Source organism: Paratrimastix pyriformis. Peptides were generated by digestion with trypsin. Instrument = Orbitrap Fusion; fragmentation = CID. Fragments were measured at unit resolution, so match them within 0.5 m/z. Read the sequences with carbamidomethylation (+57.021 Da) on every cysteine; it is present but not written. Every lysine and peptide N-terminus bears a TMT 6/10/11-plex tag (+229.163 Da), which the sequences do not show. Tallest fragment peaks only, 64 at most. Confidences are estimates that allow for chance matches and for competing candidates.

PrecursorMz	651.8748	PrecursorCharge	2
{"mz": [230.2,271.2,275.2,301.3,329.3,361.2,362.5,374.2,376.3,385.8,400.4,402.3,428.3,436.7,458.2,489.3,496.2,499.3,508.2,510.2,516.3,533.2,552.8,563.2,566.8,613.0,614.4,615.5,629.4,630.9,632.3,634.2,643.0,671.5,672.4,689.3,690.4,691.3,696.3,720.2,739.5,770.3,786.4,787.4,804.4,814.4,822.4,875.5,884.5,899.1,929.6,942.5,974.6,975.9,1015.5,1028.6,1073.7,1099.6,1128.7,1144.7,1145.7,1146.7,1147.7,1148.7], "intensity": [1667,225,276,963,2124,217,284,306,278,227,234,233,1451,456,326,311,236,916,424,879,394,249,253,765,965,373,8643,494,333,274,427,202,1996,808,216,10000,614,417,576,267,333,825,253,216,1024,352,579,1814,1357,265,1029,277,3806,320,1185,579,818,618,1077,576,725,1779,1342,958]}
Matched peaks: y4 = 533.2, y5 +V = 632.3, y6 +G = 689.3, y7 +D = 804.4, y8 +A = 875.5, y9 +V = 974.6, b1 +V = 329.3, b2 +V = 428.3, b3 +A = 499.3, b4 +D = 614.4, b5 +G = 671.5, b6 +V = 770.3, b7 +N = 884.5, b8 +M = 1015.5, b9 +L = 1128.7, y2-NH3 = 271.2, y4-NH3 = 516.3, y7-H2O = 786.4, a1 = 301.3, a2 = 400.4, parent-H2O++ = 643.0, b4 isotope = 615.5, y6 isotope = 690.4
Possible peptides:
* VVADGVNMLR (99%)
Precursor mass error: +1.7 ppm; Cleavages seen: 9 of 9; Residues the ladder does not order: none